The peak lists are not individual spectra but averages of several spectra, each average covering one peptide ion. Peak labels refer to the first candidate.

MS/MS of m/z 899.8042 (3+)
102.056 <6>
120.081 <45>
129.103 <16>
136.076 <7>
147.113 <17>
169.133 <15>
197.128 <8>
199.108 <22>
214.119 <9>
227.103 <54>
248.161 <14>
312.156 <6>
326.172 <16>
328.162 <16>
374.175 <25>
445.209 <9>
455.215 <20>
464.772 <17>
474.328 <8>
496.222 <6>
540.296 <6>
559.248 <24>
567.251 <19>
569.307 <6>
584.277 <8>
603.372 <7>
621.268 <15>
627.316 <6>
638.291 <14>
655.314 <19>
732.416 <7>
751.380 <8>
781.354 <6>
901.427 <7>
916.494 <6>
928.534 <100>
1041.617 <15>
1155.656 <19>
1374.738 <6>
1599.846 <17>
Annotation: immonium E at 102.056 | immonium F at 120.081 | y1-H2O at 129.103 | y1 at 147.113 | int(PV-CO) at 169.133 | int(PV) at 197.128 | int(PE-CO) at 199.108 | b2 at 214.119 | int(PE) at 227.103 | y2 at 248.161 | int(N(+0.98)LP) at 326.172 | b3 at 328.162 | int(PEF) at 374.175 | int(PEFA) at 445.209 | int(PVEE) at 455.215 | y8(2+) at 464.772 | y4 at 474.328 | b5-NH3 at 496.222 | b6-NH3 at 567.251 | b6 at 584.277 | y5 at 603.372 | a7 at 627.316 | b7-NH3 at 638.291 | b7 at 655.314 | y6 at 732.416 | b8-NH3 at 751.380 | y8 at 928.534 | y9 at 1041.617 | y12 at 1374.738
Peptide matches: {"VNNANAALESLPEFAN(+0.98)LPVEELITK": "likely, 65%", "VNNAN(+0.98)AALESLPEFANLPVEELITK": "long shot, 30%"}
The fragments leave the site open.
Protein match: Superoxide dismutase [Mn] (sodA, P00448)

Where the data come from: The sample was sourced from Escherichia coli. Fragmentation: HCD.